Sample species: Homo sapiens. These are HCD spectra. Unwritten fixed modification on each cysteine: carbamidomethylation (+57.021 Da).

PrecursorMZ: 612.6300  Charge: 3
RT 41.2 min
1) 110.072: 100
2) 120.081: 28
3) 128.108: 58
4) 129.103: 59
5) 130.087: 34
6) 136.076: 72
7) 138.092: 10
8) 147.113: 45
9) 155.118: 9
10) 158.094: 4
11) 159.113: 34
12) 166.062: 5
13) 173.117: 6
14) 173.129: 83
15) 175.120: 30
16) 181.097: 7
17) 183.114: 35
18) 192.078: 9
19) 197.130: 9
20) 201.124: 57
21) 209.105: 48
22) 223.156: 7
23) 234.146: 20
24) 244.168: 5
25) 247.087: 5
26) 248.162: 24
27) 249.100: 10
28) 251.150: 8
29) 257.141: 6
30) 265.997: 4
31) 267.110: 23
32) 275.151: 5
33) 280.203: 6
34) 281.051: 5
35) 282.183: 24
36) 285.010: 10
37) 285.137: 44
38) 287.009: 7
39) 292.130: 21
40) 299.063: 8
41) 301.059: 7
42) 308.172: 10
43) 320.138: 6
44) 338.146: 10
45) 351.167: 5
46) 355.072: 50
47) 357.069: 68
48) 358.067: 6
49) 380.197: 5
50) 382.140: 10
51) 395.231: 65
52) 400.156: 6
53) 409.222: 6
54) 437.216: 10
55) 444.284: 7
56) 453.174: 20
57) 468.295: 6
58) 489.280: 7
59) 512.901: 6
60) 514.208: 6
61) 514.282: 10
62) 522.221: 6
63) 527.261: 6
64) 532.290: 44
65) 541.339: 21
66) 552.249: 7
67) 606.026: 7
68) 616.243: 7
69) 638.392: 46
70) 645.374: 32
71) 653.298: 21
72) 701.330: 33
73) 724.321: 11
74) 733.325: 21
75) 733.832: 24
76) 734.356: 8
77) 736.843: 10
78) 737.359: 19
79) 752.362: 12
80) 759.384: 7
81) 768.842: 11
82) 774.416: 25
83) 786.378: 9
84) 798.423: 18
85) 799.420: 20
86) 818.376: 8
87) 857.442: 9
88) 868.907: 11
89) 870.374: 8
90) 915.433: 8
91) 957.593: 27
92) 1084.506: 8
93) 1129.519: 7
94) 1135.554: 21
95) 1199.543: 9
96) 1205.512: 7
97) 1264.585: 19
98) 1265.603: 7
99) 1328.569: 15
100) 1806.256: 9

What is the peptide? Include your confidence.
1. VTVAHEDYM(+15.99)ELHFTK: 99%

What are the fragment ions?
147.113 -> y1; 248.162 -> y2; 395.231 -> y3; 532.290 -> y4; 645.374 -> y5; 774.416 -> y6; 1084.506 -> y8; 1199.543 -> y9; 1328.569 -> y10; 733.325 -> y11++; 768.842 -> y12++; 512.901 -> y12+++; 818.376 -> y13++; 868.907 -> y14++; 201.124 -> b2; 752.362 -> b7; 915.433 -> b8; 129.103 -> y1-H2O; 130.087 -> y1-NH3; 514.282 -> y4-H2O; 1264.585 -> y10-CH4SO; 701.330 -> y11-CH4SO++; 724.321 -> y11-H2O++; 736.843 -> y12-CH4SO++; 786.378 -> y13-CH4SO++; 183.114 -> b2-H2O; 282.183 -> b3-H2O; 734.356 -> b7-H2O; 173.129 -> a2; 209.105 -> int(AH); 223.156 -> int(LH-CO); 249.100 -> int(HE-H2O); 251.150 -> int(LH); 257.141 -> int(HF-CO); 267.110 -> int(HE); 285.137 -> int(HF); 308.172 -> int(VAH); 320.138 -> int(AHE-H2O); 338.146 -> int(AHE); 380.197 -> int(ELH); 382.140 -> int(HED); 409.222 -> int(TVAH); 437.216 -> int(VAHE); 453.174 -> int(AHED); 527.261 -> int(ELHF); 110.072 -> immonium H; 120.081 -> immonium F; 136.076 -> immonium Y; 733.832 -> y11++ iso1